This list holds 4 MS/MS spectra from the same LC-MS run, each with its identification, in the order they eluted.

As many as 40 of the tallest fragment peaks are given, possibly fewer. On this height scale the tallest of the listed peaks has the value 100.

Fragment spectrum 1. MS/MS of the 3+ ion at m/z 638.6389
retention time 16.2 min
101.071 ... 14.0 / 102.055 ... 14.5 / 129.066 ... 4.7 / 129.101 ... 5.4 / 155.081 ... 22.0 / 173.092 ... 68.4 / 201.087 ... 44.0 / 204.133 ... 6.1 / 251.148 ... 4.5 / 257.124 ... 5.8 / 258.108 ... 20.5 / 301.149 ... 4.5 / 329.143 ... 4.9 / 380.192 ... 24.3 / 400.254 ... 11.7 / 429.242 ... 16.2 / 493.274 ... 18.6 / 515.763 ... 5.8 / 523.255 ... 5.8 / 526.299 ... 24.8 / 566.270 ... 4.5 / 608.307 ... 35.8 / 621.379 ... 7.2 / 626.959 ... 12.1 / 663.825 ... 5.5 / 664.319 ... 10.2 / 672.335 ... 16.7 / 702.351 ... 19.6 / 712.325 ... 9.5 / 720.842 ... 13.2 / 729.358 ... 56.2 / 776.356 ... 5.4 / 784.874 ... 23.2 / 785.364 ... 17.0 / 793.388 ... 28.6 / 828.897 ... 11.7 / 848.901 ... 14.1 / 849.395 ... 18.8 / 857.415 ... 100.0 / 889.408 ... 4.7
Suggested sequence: AEGAQNQGKKAEGAQNQGQ
Assignment confidence: 90%
Matched intensity: 68% | Bond coverage: 6 of 18 | From protein: Ribosome-binding protein 1 (RRBP1, Q9P2E9) | Protein positions: 492-510 | Neutral mass: 1912.895 Da
Ion assignments:
ion	m/z
y17(2+)	857.415
a2	173.092
y14(2+)	729.358
b2	201.087
y12(2+)	608.307
y15(2+)	793.388
y15-NH3(2+)	784.874
b3	258.108
y17-NH3(2+) 13C	849.395
y13(2+)	672.335
immonium E	102.055
y17-NH3(2+)	848.901
immonium Q	101.071
y14-NH3(2+)	720.842
y16(2+)	828.897
internal GAQ	257.124
y13-NH3(2+)	663.825
b4	329.143
y1-H2O	129.066
a4	301.149

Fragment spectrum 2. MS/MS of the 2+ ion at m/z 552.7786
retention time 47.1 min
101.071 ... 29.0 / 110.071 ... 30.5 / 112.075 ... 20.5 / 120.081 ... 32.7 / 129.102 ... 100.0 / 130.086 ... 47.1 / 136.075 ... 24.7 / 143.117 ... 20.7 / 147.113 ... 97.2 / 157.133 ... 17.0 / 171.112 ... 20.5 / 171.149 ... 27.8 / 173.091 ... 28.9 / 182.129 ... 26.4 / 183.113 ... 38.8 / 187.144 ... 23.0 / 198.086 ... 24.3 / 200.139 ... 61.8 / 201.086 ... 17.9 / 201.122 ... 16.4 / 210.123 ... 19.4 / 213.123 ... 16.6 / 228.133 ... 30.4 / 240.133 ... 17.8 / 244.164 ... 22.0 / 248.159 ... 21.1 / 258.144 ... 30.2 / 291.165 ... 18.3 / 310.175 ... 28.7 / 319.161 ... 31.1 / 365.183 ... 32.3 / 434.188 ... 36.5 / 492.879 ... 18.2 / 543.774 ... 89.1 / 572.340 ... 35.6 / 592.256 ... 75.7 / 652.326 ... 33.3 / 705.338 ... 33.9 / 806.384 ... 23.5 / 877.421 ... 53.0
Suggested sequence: QVATISAN(deam)GDK
Assignment confidence: 99%
Matched intensity: 62% | Bond coverage: 7 of 10 | From protein: 60 kDa heat shock protein, mitochondrial (HSPD1, P10809) | Protein positions: 170-180 | Neutral mass: 1103.543 Da
Ion assignments:
ion	m/z
y1-H2O	129.102
y1	147.113
precursor-H2O(2+)	543.774
y6	592.256
a2	200.139
y9	877.421
y1-NH3	130.086
internal IS-H2O	183.113
y4	434.188
y7	705.338
y3	319.161
b2	228.133
a1	101.071
internal AT	173.091
y8	806.384
internal VA-CO	143.117
internal VA	171.112
b2-H2O	210.123
internal IS	201.122

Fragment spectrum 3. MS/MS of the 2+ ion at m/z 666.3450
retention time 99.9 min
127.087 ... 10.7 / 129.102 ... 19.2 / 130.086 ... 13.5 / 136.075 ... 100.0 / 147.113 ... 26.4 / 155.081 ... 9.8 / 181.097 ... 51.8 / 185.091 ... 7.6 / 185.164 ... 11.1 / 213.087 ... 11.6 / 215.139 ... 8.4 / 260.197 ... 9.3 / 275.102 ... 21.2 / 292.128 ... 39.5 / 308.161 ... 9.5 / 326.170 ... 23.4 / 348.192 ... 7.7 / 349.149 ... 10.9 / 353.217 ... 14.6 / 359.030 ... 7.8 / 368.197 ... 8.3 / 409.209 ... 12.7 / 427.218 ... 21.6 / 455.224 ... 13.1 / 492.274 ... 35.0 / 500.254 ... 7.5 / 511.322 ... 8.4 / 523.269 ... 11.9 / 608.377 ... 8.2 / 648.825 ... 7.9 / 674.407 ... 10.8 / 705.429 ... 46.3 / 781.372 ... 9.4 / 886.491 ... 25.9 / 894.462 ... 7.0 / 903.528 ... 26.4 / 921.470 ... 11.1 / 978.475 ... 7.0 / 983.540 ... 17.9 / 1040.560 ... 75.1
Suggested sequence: YQGPPDTAEIIK
Assignment confidence: 99%
Matched intensity: 57% | Bond coverage: 6 of 11 | From protein: Alpha-ketoglutarate dehydrogenase component 4 (KGD4, P82909) | Protein positions: 67-78 | Neutral mass: 1330.675 Da
Ion assignments:
ion	m/z
immonium Y	136.075
y10	1040.560
b2	292.128
y9(2+)	492.274
y1	147.113
y8	886.491
b2-NH3	275.102
y1-H2O	129.102
y9	983.540
y1-NH3	130.086
internal PD	213.087
b3	349.149
y6	674.407
internal GP-CO	127.087
internal GP	155.081
y2	260.197
internal PD-CO	185.091

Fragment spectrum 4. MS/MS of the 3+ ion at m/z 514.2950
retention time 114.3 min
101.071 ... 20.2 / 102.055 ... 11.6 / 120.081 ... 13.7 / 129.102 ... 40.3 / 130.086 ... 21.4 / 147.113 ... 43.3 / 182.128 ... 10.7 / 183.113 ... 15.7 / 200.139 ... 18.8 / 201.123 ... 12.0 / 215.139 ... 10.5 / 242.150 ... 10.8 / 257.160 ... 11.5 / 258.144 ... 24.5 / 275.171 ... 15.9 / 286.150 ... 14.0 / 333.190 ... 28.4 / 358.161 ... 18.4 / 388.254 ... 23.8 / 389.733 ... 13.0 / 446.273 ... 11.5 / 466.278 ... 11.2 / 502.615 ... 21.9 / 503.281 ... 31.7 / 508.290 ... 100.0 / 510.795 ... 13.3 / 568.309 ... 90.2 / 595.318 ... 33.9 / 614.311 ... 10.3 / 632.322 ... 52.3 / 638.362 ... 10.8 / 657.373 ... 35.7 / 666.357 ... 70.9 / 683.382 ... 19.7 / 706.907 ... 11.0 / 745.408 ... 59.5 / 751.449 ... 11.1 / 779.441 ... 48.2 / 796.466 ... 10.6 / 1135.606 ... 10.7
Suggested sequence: QVVREAILEDLQK
Assignment confidence: 99%
Matched intensity: 90% | Bond coverage: 9 of 12 | From protein: Long-chain-fatty-acid--CoA ligase 5 (ACSL5, Q9ULC5) | Protein positions: 613-625 | Neutral mass: 1539.863 Da
Ion assignments:
ion	m/z
precursor-H2O(3+)	508.290
b10-H2O(2+)	568.309
b6-NH3	666.357
y6	745.408
y5	632.322
b7-NH3	779.441
y1	147.113
y1-H2O	129.102
y11(2+)	657.373
b5-NH3	595.318
y4	503.281
b6-H2O(2+)	333.190
y2-NH3	258.144
y3	388.254
y1-NH3	130.086
a1	101.071
b6	683.382
a2	200.139
internal LED	358.161
y2	275.171
internal RE	286.150
b9-H2O(2+)	510.795
b7-H2O(2+)	389.733
immonium E	102.055
y2-H2O	257.160
b8-H2O(2+)	446.273
b4-NH3	466.278
y12(2+)	706.907
internal LQ	242.150
b10-H2O	1135.606
b7	796.466
y5-H2O	614.311

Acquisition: This sample is of Homo sapiens origin. The sample: material: colorectal tissue, microdissected cells (FFPE); clinical group: adenoma. Precursor fragmentation: HCD.